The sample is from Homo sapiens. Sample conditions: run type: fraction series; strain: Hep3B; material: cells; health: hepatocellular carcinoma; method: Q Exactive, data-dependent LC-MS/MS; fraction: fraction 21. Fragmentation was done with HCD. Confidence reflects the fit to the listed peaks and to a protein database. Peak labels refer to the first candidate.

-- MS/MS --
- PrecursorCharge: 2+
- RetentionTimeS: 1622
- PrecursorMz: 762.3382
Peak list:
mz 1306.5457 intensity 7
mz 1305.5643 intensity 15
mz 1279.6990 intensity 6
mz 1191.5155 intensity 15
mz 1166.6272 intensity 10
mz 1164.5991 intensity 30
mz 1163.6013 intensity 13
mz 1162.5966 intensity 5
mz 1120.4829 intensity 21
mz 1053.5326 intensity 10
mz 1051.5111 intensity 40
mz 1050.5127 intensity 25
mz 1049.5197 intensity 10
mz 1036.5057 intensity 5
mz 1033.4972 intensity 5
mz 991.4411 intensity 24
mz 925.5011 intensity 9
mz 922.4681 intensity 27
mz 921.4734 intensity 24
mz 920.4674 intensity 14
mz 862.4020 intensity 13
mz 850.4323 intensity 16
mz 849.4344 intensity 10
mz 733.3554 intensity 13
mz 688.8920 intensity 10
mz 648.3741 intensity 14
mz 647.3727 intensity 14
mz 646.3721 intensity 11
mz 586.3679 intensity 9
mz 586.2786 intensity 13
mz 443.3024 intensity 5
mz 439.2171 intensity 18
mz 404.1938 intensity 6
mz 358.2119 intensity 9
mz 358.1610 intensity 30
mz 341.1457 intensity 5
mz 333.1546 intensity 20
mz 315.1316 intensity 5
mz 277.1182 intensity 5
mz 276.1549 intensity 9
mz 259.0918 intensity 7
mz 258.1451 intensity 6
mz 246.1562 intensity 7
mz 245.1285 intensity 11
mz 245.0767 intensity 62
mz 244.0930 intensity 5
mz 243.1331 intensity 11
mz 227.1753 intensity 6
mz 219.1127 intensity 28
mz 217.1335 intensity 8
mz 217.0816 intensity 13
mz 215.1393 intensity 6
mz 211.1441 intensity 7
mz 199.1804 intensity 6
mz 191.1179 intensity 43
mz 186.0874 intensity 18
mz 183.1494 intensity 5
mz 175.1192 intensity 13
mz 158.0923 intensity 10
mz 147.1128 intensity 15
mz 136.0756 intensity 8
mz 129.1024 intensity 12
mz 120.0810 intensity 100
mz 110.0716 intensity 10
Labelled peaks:
immonium F: 120.0810
y1-H2O: 129.1024
immonium Y: 136.0756
y1: 147.1128
a2: 191.1179
b2: 219.1127
y2-H2O: 258.1451
y2: 276.1549
internal NAE: 315.1316
b3: 333.1546
b4: 404.1938
y3: 439.2171
y5: 733.3554
y6: 862.4020
y7: 991.4411
y8: 1120.4829
y9: 1191.5155
y10: 1305.5643
Proposed peptides:
1) FANAEEEFFYEK, high, 99%
Elemental formula: C72H94N14O23
Error: +0.1 ppm
Protein: BRCA2 and CDKN1A-interacting protein (BCCIP, Q9P287)
Species: Homo sapiens
Stretches of unproven order: F1-A2